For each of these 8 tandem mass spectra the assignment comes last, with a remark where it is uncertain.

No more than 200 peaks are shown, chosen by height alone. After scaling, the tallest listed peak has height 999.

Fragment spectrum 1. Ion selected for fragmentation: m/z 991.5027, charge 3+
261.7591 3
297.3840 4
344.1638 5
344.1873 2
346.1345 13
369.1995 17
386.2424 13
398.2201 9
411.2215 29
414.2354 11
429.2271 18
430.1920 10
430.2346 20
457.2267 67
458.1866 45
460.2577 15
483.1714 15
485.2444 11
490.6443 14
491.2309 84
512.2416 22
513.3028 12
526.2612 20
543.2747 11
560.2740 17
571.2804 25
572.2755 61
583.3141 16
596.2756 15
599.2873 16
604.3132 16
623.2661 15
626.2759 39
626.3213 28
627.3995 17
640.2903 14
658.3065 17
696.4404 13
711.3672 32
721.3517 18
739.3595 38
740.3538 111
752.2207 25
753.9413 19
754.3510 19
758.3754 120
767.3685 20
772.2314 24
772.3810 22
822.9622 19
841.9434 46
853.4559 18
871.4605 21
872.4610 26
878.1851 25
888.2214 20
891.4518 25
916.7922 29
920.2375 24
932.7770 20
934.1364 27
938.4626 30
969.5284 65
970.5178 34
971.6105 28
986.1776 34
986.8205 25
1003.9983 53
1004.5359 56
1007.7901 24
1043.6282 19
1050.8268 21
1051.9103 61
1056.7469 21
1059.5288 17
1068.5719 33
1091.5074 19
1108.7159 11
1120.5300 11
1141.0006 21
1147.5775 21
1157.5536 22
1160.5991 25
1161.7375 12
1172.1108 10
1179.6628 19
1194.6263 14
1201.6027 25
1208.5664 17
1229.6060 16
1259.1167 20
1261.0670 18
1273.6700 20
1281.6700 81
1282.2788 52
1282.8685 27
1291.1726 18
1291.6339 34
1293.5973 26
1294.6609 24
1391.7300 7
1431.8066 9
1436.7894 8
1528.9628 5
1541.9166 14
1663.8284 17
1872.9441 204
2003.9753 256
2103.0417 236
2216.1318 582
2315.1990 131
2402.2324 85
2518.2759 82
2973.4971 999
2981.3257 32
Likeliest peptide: LN[+0.9840]DLNSVLVMPTFHVPFTDLQVPSC[+57.0215]K (prob. 0.80); alternatively LNDLN[+0.9840]SVLVMPTFHVPFTDLQVPSC[+57.0215]K (prob. 0.05)
The fragments leave the site open.
Identified fragments for the leading candidate:
- 414.2354: int(LNSV)
- 430.1920: int(DLNS)
- 457.2267: b4
- 458.1866: int(N[+0.9840]DLN)
- 491.2309: y4
- 571.2804: b5
- 640.2903: b6-H2O
- 658.3065: b6
- 739.3595: b7-H2O
- 740.3538: b7-NH3
- 969.5284: b9
- 1201.6027: y21++
- 1281.6700: b23-NH3++
- 1291.6339: y11
- 1872.9441: y16
- 2003.9753: y17
- 2103.0417: y18
- 2216.1318: y19
- 2315.1990: y20
- 2402.2324: y21

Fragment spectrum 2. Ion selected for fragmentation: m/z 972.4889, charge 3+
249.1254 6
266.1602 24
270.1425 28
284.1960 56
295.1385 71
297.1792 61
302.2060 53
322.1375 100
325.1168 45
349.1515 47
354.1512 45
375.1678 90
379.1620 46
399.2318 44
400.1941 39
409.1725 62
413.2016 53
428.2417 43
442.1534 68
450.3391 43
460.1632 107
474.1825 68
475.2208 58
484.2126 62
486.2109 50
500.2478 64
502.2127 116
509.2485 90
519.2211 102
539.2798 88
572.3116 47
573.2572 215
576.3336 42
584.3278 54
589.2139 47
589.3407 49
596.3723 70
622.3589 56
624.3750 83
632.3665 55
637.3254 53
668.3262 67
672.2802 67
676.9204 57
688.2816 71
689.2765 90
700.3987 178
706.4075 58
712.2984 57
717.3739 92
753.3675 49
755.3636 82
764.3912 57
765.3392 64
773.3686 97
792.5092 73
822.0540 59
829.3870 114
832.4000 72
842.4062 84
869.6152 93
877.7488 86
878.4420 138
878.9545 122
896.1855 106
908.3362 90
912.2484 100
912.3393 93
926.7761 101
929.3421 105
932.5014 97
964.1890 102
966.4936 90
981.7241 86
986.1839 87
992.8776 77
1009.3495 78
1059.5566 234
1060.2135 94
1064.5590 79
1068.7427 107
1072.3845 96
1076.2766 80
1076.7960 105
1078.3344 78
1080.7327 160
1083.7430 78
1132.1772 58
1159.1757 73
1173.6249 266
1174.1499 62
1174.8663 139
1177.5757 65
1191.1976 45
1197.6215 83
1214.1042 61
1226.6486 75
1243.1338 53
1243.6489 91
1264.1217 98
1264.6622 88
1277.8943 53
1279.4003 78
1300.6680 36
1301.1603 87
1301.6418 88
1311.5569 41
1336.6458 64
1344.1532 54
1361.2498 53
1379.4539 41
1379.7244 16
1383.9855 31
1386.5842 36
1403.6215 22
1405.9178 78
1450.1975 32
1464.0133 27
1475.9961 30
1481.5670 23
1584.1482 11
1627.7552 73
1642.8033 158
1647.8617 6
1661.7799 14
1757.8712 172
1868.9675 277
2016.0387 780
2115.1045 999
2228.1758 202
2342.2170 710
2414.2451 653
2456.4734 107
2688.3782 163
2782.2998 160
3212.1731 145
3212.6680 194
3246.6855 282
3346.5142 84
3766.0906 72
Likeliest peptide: VESDAADIVFLIDSSEGVRPDGFAHIR (prob. 0.90)
Formula: C128H199N35O43 | Explained intensity: 30%
Identified fragments:
- 484.2126: b5-H2O
- 502.2127: b5
- 573.2572: b6
- 584.3278: y10++
- 688.2816: b7
- 700.3987: y6
- 764.3912: y14++
- 878.4420: y16++
- 966.4936: p-H2O+++
- 1243.1338: y23++
- 1300.6680: y24++
- 1301.1603: y24++ isotope
- 1642.8033: y15
- 1868.9675: y17
- 2016.0387: y18
- 2115.1045: y19
- 2228.1758: y20
- 2414.2451: y22

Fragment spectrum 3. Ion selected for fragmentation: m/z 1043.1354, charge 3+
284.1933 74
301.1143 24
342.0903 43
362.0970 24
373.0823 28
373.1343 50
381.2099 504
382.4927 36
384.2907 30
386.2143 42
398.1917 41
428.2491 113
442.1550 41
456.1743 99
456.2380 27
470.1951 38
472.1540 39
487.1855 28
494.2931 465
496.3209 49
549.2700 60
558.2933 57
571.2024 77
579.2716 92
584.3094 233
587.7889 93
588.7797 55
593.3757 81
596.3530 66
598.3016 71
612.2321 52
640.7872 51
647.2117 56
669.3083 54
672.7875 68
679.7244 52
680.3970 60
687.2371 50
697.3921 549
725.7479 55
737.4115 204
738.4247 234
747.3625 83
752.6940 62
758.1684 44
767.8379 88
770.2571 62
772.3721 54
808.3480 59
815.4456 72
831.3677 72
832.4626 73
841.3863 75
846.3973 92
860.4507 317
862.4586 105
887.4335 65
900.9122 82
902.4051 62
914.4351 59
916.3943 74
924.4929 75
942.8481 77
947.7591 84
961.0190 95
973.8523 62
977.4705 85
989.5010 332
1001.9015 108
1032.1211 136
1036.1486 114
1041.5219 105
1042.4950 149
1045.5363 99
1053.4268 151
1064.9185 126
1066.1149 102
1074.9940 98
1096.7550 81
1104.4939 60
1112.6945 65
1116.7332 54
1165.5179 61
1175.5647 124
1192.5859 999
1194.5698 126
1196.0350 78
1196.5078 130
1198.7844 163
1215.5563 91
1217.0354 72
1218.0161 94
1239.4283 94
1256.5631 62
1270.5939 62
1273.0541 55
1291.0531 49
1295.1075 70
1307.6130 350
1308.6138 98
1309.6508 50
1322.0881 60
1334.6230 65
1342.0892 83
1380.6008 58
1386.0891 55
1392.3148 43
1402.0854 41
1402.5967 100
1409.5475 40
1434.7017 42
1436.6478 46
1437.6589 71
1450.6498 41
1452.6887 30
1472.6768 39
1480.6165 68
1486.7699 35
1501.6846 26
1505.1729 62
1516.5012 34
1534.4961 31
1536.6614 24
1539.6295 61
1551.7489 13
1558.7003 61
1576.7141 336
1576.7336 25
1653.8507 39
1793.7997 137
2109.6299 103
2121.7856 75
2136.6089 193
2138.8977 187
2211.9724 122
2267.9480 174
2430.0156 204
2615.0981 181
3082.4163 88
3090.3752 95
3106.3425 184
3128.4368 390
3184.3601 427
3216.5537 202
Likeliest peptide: AVIN[+0.9840]GQLYEESENQDEDPNDEGSVLSFK (prob. 0.90); alternatively AVINGQ[+0.9840]LYEESENQDEDPNDEGSVLSFK (prob. 0.05)
The fragments leave the site open.
Formula: C132H199N33O55 | Explained intensity: 42%
Identified fragments for the leading candidate:
- 284.1933: b3
- 301.1143: int(N[+0.9840]GQ)
- 373.1343: int(QDE)
- 381.2099: y3
- 428.2491: a5
- 442.1550: int(DPND)
- 456.1743: int(EDPN)
- 456.2380: b5
- 494.2931: y4
- 584.3094: b6
- 587.7889: y11-H2O++
- 593.3757: y5
- 680.3970: y6
- 697.3921: b7
- 737.4115: y7
- 767.8379: y14-NH3++
- 831.3677: y15-H2O++
- 832.4626: a8
- 860.4507: b8
- 989.5010: b9
- 1175.5647: y11-NH3
- 1192.5859: y11
- 1307.6130: y12
- 1308.6138: y12 isotope
- 1334.6230: b12
- 1436.6478: y13
- 1437.6589: y13 isotope
- 1558.7003: b14-H2O
- 1576.7141: b14
- 1793.7997: y16
- 2138.8977: y19
- 2267.9480: y20
- 2430.0156: b22-H2O

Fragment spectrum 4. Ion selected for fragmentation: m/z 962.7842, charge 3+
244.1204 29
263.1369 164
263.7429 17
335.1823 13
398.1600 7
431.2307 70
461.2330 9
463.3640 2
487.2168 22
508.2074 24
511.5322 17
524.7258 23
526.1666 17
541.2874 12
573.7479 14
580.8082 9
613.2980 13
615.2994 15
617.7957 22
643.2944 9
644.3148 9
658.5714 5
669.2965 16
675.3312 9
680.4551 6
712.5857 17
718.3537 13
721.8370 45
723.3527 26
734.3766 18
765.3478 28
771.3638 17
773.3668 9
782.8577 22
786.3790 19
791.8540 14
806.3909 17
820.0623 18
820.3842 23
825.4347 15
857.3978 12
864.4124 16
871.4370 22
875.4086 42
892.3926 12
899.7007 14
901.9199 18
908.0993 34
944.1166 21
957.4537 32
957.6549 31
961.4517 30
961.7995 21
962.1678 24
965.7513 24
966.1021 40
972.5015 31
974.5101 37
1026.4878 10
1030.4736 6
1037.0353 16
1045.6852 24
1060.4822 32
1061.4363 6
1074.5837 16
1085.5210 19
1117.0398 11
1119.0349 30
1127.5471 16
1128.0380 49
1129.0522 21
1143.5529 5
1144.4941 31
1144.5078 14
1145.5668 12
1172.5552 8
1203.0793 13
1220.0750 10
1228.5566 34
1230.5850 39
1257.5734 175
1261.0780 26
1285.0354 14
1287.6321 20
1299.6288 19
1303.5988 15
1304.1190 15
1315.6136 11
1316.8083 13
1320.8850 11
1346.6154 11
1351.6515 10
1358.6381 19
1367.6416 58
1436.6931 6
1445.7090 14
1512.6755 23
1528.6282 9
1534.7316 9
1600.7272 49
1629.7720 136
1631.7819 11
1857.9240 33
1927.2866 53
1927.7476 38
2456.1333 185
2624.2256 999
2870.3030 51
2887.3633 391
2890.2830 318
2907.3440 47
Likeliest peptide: VVGDREN[+0.9840]GSDNLPSSAGSGDKPLSDPAPF (prob. 0.85)
Formula: C121H188N34O48 | Explained intensity: 47%
Identified fragments:
- 263.1369: y2
- 431.2307: y4
- 487.2168: int(PSSAGS)
- 644.3148: y13++
- 669.2965: b13-NH3++
- 723.3527: y15++
- 771.3638: b7
- 791.8540: b16-NH3++
- 806.3909: y17-H2O++
- 892.3926: b19-NH3++
- 1119.0349: b23-NH3++
- 1127.5471: b23++
- 1143.5529: y11
- 1144.4941: b11
- 1220.0750: b25-NH3++
- 1228.5566: b25++
- 1230.5850: y12
- 1257.5734: b12
- 1287.6321: y13
- 1303.5988: b27-H2O++
- 1304.1190: b27-NH3++
- 1358.6381: y14
- 1445.7090: y15
- 1629.7720: y17
- 2456.1333: b25
- 2624.2256: b27

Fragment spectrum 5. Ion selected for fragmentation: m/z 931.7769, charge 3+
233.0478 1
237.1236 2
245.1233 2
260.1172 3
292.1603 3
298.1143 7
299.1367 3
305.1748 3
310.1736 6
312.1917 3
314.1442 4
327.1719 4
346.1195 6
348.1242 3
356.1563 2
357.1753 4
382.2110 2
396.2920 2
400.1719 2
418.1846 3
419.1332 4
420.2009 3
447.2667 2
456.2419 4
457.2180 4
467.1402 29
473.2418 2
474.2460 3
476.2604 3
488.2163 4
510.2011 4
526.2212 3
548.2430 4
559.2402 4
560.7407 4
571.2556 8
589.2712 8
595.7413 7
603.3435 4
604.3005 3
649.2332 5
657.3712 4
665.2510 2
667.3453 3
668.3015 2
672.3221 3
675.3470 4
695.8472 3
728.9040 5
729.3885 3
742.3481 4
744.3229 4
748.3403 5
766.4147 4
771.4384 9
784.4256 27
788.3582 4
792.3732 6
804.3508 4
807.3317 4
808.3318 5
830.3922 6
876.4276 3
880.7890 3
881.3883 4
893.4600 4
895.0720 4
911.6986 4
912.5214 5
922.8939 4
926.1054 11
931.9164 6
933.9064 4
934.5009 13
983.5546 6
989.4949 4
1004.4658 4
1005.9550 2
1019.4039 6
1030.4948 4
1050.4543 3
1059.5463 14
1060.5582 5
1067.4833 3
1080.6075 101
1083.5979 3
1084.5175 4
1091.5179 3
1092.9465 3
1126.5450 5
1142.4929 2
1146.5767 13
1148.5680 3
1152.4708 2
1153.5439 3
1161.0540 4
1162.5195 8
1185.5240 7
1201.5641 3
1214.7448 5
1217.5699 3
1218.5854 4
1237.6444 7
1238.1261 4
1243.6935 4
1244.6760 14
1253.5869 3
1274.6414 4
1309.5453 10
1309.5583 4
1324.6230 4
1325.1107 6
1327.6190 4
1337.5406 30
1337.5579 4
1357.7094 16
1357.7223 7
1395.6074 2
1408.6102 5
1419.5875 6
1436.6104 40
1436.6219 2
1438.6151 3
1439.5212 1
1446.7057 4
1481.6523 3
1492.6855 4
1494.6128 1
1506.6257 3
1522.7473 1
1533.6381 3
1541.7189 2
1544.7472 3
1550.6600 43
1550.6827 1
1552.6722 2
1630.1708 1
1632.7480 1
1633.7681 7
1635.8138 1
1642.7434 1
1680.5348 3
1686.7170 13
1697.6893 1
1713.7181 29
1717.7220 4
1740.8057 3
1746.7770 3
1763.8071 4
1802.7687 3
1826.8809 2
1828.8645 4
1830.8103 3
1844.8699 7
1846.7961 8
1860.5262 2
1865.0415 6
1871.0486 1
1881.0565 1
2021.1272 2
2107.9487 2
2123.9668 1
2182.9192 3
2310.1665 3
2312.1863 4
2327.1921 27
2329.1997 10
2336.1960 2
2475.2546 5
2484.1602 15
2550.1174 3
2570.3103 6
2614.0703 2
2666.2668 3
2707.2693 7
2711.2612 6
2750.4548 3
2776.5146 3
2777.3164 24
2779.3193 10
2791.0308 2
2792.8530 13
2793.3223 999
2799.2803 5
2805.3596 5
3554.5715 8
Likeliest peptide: C[+119.0041]PFPSRPDNGFVNYPAKPTLYYK (prob. 0.40)
Identified fragments:
- 237.1236: y3++
- 310.1736: y2
- 312.1917: int(PTL)
- 467.1402: b3
- 473.2418: y3
- 510.2011: b8++
- 595.7413: b10++
- 728.9040: y12++
- 766.4147: y6-H2O
- 784.4256: y6
- 807.3317: b6
- 912.5214: y7
- 926.1054: p-NH3+++
- 983.5546: y8
- 1019.4039: b8
- 1080.6075: y9
- 1161.0540: b20++
- 1237.6444: y21++
- 1243.6935: y10
- 1309.5453: a11
- 1337.5406: b11
- 1357.7094: y11
- 1408.6102: a12
- 1419.5875: b12-NH3
- 1436.6104: b12
- 1533.6381: b13-NH3
- 1550.6600: b13
- 1713.7181: b14
- 2310.1665: y20-NH3
- 2327.1921: y20
- 2484.1602: b21
- 2793.3223: p

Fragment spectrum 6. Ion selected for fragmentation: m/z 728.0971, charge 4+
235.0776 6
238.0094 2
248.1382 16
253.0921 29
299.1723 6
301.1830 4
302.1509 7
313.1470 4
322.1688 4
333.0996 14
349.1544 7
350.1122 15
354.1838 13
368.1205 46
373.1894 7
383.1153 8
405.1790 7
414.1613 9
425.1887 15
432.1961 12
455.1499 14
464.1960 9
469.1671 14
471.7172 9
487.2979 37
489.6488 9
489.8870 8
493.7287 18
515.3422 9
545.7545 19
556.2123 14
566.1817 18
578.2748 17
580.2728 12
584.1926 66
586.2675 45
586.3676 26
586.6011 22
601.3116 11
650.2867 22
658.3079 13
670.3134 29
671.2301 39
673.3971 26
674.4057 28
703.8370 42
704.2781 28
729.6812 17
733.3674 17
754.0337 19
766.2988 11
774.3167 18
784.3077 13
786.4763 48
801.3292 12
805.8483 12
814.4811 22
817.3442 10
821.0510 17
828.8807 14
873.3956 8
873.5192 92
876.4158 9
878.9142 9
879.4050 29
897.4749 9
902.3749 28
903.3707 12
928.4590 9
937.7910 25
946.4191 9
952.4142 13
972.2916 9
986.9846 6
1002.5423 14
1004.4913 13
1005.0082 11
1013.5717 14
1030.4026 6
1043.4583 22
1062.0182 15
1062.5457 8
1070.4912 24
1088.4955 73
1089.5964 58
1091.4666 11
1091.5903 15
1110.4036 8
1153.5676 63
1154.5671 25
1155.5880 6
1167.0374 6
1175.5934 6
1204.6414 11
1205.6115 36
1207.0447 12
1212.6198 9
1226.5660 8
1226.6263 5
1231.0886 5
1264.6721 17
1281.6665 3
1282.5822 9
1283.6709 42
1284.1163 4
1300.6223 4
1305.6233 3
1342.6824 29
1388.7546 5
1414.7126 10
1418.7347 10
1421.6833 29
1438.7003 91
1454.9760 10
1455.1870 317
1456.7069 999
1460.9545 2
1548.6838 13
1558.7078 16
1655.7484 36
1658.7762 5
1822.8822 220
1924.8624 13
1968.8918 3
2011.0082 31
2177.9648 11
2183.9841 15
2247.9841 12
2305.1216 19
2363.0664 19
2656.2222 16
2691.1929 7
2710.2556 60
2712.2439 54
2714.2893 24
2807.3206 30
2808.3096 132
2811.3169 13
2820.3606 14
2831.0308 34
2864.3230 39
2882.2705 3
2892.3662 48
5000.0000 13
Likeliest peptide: TPGGHAEHDGKPFC[+57.0215]HKPC[+57.0215]YATLFGPK (prob. 0.90)
Formula: C130H189N37O36S2 | Explained intensity: 23%
Identified fragments:
- 301.1830: y3
- 313.1470: b4
- 432.1961: b5-H2O
- 586.2675: b16+++
- 586.6011: b16+++ isotope
- 650.2867: b7
- 754.0337: y19+++
- 805.8483: b15-H2O++
- 878.9142: b16++
- 902.3749: b9
- 903.3707: b9 isotope
- 1004.4913: y17++
- 1062.0182: y18++
- 1153.5676: y10
- 1154.5671: y10 isotope
- 1281.6665: y11
- 1418.7347: y12
- 1455.1870: p++
- 1822.8822: y15
- 2247.9841: b20
- 2808.3096: y25

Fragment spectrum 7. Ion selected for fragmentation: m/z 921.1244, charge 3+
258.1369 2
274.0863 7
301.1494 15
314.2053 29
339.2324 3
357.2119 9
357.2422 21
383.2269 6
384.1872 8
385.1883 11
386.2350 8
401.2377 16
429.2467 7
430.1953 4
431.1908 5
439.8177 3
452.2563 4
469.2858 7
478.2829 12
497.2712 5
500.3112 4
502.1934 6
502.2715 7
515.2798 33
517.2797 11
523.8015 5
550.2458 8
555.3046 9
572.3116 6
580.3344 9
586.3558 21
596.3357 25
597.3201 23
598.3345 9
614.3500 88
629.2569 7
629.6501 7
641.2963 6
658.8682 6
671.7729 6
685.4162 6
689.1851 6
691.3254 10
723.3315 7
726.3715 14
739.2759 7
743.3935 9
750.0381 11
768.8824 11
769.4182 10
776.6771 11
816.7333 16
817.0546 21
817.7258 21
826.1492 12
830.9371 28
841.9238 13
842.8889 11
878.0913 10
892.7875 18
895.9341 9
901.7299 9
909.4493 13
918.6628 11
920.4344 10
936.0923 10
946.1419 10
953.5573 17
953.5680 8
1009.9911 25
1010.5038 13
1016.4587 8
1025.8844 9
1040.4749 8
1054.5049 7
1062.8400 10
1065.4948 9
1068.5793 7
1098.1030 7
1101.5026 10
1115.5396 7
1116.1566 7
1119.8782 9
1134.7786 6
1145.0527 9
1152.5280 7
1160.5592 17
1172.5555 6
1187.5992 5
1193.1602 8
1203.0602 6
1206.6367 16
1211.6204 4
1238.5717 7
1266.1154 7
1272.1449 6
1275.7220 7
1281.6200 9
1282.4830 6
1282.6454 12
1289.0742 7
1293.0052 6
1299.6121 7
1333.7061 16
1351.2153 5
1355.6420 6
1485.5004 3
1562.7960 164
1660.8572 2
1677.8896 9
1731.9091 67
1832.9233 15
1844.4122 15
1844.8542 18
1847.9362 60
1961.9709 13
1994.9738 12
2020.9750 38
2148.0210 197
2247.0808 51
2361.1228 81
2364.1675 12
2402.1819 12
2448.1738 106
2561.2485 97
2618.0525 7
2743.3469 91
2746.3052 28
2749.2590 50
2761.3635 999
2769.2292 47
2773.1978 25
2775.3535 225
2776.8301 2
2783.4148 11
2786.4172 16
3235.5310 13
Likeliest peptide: SLLSNVEGDN[+0.9840]AVPMQHN[+0.9840]NRPTQPLK (prob. 0.70); alternatively SLLSNVEGDN[+0.9840]AVPMQ[+0.9840]HNNRPTQPLK (prob. 0.20)
The fragments leave the site open.
Identified fragments for the leading candidate:
- 301.1494: int(SNV)
- 314.2053: b3
- 383.2269: b4-H2O
- 401.2377: b4
- 430.1953: int(SNVE)
- 497.2712: b5-H2O
- 515.2798: b5
- 586.3558: y5
- 596.3357: b6-H2O
- 597.3201: b6-NH3
- 614.3500: b6
- 726.3715: b7-NH3
- 743.3935: b7
- 830.9371: y14++
- 953.5573: y8
- 1009.9911: y18++
- 1065.4948: y19-H2O++
- 1068.5793: y9
- 1101.5026: b11
- 1115.5396: y20-NH3++
- 1172.5555: y21-NH3++
- 1203.0602: b22++
- 1272.1449: y23-H2O++
- 1299.6121: b24-NH3++
- 1333.7061: y11
- 1660.8572: y14
- 1731.9091: y15
- 1961.9709: y17
- 2148.0210: y19
- 2247.0808: y20
- 2361.1228: y21
- 2448.1738: y22
- 2561.2485: y23
- 2761.3635: p

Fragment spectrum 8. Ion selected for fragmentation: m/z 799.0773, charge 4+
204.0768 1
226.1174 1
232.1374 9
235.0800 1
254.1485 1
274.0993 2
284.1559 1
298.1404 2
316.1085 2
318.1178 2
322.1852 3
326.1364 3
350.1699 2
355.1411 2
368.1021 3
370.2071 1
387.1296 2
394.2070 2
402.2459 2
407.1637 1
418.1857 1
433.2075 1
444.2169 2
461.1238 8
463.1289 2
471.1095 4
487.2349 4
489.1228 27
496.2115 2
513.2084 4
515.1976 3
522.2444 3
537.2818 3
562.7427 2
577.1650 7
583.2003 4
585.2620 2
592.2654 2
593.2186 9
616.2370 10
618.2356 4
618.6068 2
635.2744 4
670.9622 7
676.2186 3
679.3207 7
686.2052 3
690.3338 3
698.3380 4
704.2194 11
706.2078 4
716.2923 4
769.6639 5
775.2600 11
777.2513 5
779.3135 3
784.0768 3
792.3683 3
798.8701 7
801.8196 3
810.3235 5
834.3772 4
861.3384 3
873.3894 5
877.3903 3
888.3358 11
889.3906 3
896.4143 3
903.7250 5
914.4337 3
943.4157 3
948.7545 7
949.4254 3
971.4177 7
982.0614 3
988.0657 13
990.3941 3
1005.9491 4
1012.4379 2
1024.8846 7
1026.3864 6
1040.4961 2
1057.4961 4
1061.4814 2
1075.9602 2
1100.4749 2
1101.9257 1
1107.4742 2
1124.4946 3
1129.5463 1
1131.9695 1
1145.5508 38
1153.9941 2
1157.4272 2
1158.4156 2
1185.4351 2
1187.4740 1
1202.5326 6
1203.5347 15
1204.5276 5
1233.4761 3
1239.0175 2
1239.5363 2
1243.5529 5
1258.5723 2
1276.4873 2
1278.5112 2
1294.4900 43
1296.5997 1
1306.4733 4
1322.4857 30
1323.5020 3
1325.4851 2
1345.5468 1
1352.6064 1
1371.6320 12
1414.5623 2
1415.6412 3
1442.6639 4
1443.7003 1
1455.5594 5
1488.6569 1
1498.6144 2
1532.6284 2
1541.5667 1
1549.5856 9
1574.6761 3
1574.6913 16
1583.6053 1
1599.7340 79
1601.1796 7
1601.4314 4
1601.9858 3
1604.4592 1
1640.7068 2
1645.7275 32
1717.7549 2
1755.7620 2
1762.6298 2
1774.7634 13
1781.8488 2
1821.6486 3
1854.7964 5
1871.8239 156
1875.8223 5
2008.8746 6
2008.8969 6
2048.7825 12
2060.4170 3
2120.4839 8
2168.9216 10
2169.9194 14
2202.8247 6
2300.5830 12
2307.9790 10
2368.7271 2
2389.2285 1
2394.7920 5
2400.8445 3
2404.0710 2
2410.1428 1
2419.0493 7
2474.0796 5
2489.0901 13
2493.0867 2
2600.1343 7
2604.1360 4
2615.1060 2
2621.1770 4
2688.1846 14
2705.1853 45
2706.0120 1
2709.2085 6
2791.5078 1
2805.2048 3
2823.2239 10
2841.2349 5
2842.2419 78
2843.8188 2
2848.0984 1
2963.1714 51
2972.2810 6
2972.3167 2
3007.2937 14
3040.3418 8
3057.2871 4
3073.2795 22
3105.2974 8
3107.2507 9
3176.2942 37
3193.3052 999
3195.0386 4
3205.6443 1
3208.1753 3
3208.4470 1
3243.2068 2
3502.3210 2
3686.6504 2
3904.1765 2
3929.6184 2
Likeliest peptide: C[+119.0041]EHSQALHC[+57.0215]HPEAC[+57.0215]GPDATC[+57.0215]VNRPDGR (prob. 0.40)
Identified fragments:
- 232.1374: y2
- 298.1404: int(PEA)
- 444.2169: y4
- 461.1238: a3
- 471.1095: b3-H2O
- 487.2349: y8++
- 489.1228: b3
- 513.2084: b8++
- 515.1976: int(PEAC[+57.0215]G)
- 592.2654: y16+++
- 593.2186: b9++
- 676.2186: a5
- 679.3207: y12++
- 686.2052: b5-H2O
- 704.2194: b5
- 775.2600: b6
- 810.3235: b13++
- 873.3894: y23+++
- 888.3358: b7
- 988.0657: b25+++
- 1024.8846: b17++
- 1057.4961: y9-NH3
- 1075.9602: y19-H2O++
- 1101.9257: b19-H2O++
- 1145.5508: y10
- 1157.4272: a9
- 1185.4351: b9
- 1243.5529: y11-NH3
- 1294.4900: a10
- 1322.4857: b10
- 1574.6913: y14
- 1645.7275: y15
- 1762.6298: b14-NH3
- 1774.7634: y16
- 1854.7964: y17-NH3
- 1871.8239: y17
- 2008.8746: y18
- 2048.7825: b17
- 2168.9216: y19
- 2169.9194: y19 isotope
- 2202.8247: b19-H2O
- 2419.0493: y21
- 2600.1343: y23-H2O
- 2688.1846: y24-NH3
- 2705.1853: y24
- 2842.2419: y25
- 3193.3052: p

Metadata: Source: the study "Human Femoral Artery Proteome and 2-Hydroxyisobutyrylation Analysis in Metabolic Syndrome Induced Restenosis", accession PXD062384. Derived from Homo sapiens. Tissue ground in liquid nitrogen, lysed in Triton X-100 buffer with protease inhibitors, acetone precipitated, trypsin digested, reduced and alkylated, desalted on Strata X SPE; Khib peptide enrichment for the modification analysis; timsTOF Pro LC-MS/MS. The proteins underwent trypsin digestion. Instrument for these spectra: timsTOF Pro. The peak lists were processed by MaxQuant, which moves fragments of known charge to their 1+ m/z.